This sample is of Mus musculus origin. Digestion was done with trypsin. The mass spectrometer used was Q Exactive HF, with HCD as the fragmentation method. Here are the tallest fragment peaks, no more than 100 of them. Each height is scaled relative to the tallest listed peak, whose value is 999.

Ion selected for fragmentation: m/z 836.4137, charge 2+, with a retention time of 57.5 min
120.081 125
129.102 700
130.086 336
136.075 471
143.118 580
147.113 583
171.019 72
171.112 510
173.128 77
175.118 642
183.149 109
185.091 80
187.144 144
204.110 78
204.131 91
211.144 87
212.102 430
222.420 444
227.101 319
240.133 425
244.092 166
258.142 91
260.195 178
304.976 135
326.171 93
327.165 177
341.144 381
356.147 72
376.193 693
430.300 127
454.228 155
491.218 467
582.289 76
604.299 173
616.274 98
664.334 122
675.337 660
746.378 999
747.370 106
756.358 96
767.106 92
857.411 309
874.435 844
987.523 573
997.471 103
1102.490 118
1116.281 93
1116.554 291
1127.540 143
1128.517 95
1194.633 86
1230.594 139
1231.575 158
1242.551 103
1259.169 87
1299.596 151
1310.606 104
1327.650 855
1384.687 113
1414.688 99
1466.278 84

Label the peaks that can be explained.
y1+ +R 175.12
y3+ +SN 376.19
y4+ +D 491.22
y5+ +I 604.30
y6+ +A 675.34
y7+ +A 746.38
y8+ +Q 874.44
y9+ +L 987.52
y10+ +E 1116.55
y11+ +N 1230.59
y12+ +P 1327.65
y12++ 664.33
y13+ +S 1414.69
b2+ +GL 171.11
b3+ +S 258.14
y8-NH3+ 857.41
b3-H2O+ 240.13
b4-H2O+ 327.17
a2+ 143.12
SP internal 185.09
PN internal 212.10
NE internal 244.09
PNE internal 341.14
PNEL internal 454.23
PNELQ internal 582.29

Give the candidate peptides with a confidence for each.
GLSSPNELQAAIDSNR
Reliability: 0.99

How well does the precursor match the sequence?
A theoretical m/z of 836.4185 puts the error at -5.7 ppm.

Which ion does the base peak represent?
m/z 746.378, ion y7+, the last 7 residues (AAIDSNR), charge 1+.

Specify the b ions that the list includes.
b2 and b3.